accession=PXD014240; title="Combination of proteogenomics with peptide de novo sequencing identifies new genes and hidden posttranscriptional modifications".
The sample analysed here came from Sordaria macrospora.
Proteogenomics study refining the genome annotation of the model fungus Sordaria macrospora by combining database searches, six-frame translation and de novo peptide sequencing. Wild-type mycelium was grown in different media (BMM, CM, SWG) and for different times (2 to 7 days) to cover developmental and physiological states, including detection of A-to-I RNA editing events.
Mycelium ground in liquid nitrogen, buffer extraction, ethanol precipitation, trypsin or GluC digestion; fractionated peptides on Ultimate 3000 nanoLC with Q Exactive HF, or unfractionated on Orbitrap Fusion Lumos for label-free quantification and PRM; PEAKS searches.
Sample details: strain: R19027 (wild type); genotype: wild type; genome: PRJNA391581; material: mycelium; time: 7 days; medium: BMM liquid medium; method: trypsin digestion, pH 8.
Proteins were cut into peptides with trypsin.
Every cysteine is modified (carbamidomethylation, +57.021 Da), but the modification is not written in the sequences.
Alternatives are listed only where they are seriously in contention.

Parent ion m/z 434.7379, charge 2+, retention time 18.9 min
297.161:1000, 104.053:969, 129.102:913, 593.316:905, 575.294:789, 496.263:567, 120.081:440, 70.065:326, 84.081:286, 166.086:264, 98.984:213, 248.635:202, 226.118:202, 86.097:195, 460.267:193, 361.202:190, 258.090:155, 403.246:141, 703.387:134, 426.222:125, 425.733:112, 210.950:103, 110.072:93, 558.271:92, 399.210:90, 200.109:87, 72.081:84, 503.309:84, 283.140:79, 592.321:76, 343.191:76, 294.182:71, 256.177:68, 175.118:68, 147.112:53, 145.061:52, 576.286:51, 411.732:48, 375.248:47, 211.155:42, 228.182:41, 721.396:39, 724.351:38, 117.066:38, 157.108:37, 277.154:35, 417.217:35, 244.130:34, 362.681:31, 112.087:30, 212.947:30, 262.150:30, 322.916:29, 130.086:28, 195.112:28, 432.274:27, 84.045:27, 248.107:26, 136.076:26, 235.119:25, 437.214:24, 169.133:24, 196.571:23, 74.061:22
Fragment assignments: 166.086 y1 +F, 294.182 y2 +K, 256.177 b2 +RV, 403.246 b3 +F, 460.267 b4 +G, 575.294 b5 +D, 703.387 b6 +K, 277.154 y2-NH3, 558.271 b5-NH3, 343.191 b6-H2O^2, 228.182 a2, 375.248 a3, 432.274 a4, 425.733 prec-H2O^2, 426.222 prec-NH3^2, 72.081 imm(V), 84.081 imm(K-NH3), 112.087 imm(R-NH3), 120.081 imm(F)
Peptide call: RVFGDKF 0.99
Calculated monoisotopic mass: 867.4603 Da
Precursor error: +1.1 ppm
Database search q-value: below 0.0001
Taxon: Sordaria macrospora
Measured neutral mass: 867.461 Da
Residues the ladder does not order: R1-V2